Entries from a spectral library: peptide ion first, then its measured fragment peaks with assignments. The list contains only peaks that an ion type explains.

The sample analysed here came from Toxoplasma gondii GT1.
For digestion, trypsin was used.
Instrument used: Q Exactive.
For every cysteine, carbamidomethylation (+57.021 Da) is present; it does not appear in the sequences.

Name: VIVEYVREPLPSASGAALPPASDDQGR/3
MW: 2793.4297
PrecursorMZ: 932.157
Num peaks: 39
213.160 7 b2
229.118 1 internal-VE
238.118 3 y4^2
256.130 2 internal-PSA
287.134 1 internal-ASGA
312.228 2 b3
343.164 1 internal-PSAS
360.198 10 y3
392.184 1 internal-VEY
423.192 4 y8^2
441.269 3 b4
471.217 4 internal-PSASGA
471.718 26 y9^2
475.228 5 y4
604.333 3 b5
677.282 3 y6
718.402 2 b13-H2O^2
748.321 4 y7
790.431 3 b15-H2O^2
799.423 2 b15^2
834.949 3 b16^2
845.374 11 y8
859.503 3 b7
870.476 2 b17^2
924.416 6 y9-H2O
942.428 100 y9
988.547 8 b8
1037.531 3 y21-H2O^2
1055.513 9 y10
1126.551 5 y11
1170.685 5 a10
1197.588 2 y12
1198.684 32 b10
1254.623 2 y13
1341.649 1 y14
1382.769 1 b12
1453.785 2 b13
1739.940 4 b17
1853.035 8 b18
Est. probability: 99%

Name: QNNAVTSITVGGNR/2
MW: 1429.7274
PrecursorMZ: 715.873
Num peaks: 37
101.071 6 a1
158.092 3 y1-NH3
175.119 8 y1
186.087 2 internal-NA
201.123 2 internal-VT
215.139 9 internal-IT
225.098 6 b2-H2O
226.082 9 b2-NH3
229.094 2 internal-NN
243.109 9 b2
285.157 2 internal-NAV
300.131 4 internal-NNA
339.139 5 b3-H2O
340.125 36 b3-NH3
346.184 2 y3
357.150 8 b3
403.205 17 y4
410.177 10 b4-H2O
411.162 32 b4-NH3
428.188 9 b4
499.262 2 a5
502.276 8 y5
509.248 5 b5-H2O
510.232 9 b5-NH3
527.257 3 b5
603.322 27 y6
610.296 2 b6-H2O
611.279 4 b6-NH3
706.867 39 parent-H2O^2
803.438 30 y8
886.473 4 y9-H2O
904.485 100 y9
985.536 3 y10-H2O
1003.554 42 y10
1074.596 15 y11
1171.601 3 y12-NH3
1188.638 16 y12
Est. probability: 99%

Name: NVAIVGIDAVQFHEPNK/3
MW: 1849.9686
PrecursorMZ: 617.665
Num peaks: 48
129.102 17 y1-H2O
130.087 6 y1-NH3
143.118 11 internal-VA-CO
147.113 11 y1
157.134 19 internal-AI-CO
171.113 8 internal-VA
185.129 16 internal-AI
185.164 9 internal-IV-CO
186.124 100 a2
197.092 4 b2-NH3
201.123 3 internal-ID-CO
212.104 5 internal-PN
213.160 8 internal-IV
214.119 53 b2
228.135 4 internal-VQ
229.117 3 internal-ID
257.163 4 a3
261.156 5 y2
267.110 6 internal-HE
267.145 5 b3-H2O
268.129 4 b3-NH3
270.181 11 internal-IVG
284.196 5 internal-VAI
285.157 37 b3
341.219 12 internal-AIVG
357.173 5 internal-GIDA
358.209 37 y3
385.208 6 internal-VGID
398.237 4 b4
469.239 9 y4-H2O
487.249 8 y4
535.273 5 y9^2
542.232 4 internal-QFHE
592.787 3 y10^2
624.307 15 y5
649.320 4 y11^2
649.822 5 y11^2 13C
677.842 16 y12^2
727.376 15 y13^2
727.876 15 y13^2 13C
771.377 21 y6
882.412 10 y7-NH3
899.438 17 y7
998.492 20 y8
1069.538 13 y9
1167.534 5 y10-NH3
1184.573 26 y10
1354.671 18 y12
Est. probability: 99%

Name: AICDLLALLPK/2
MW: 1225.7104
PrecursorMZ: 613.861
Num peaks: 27
86.097 100 immonium L/I
129.102 10 y1-H2O
133.043 33 immonium C(cam)
147.112 14 y1
157.133 90 a2
185.128 22 b2
211.143 5 internal-LP
226.155 7 y2-H2O
229.116 5 internal-DL
244.165 66 y2
276.064 24 internal-CD
298.211 11 internal-LLA
357.249 13 y3
389.147 26 internal-ICD
411.297 8 internal-LLAL
413.236 12 internal-DLLA
460.181 12 b4
502.232 8 internal-ICDL
541.371 21 y5
555.254 6 b5-H2O
573.268 18 b5
654.448 22 y6
658.356 8 a6
686.353 26 b6
767.534 14 y7
882.559 21 y8
1042.592 35 y9
Est. probability: 99%

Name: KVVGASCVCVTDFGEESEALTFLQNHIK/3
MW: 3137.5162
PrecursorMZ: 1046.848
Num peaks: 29
217.082 12 internal-TD
228.132 9 internal-VGA
252.108 18 internal-NH
259.091 9 internal-EE
260.198 11 y2
346.124 12 internal-EES
397.257 11 y3
455.297 15 b5
511.297 20 y4
638.809 15 b12^2
639.349 19 y5
752.437 35 y6
801.421 30 b8
821.396 10 y14-NH3^2
899.510 51 y7
961.456 23 b9
983.522 17 y8-NH3
1000.556 100 y8
1013.457 22 b19^2
1060.530 50 b10
1113.638 60 y9
1161.573 25 b11
1184.676 44 y10
1276.605 43 b12
1400.752 47 y12
1423.657 26 b13
1529.790 24 y13
1609.710 19 b15
1715.841 20 y15
Est. probability: 99%

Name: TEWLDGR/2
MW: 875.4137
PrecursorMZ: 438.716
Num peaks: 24
74.061 18 a1
84.045 9 immonium E-H2O
86.097 100 immonium L/I
88.040 2 immonium D
102.055 7 immonium E
112.087 3 immonium R-NH3
158.094 3 y1-NH3
159.091 40 immonium W
175.119 13 y1
203.103 88 a2
213.088 3 b2-H2O
215.115 3 y2-NH3
231.098 34 b2
232.141 66 y2
315.156 21 y5-NH3^2
323.670 3 y5^2
330.142 4 y3-NH3
347.168 29 y3
417.173 3 b3
443.228 2 y4-NH3
460.251 39 y4
629.302 3 y5-NH3
646.331 78 y5
775.377 3 y6
Est. probability: 99%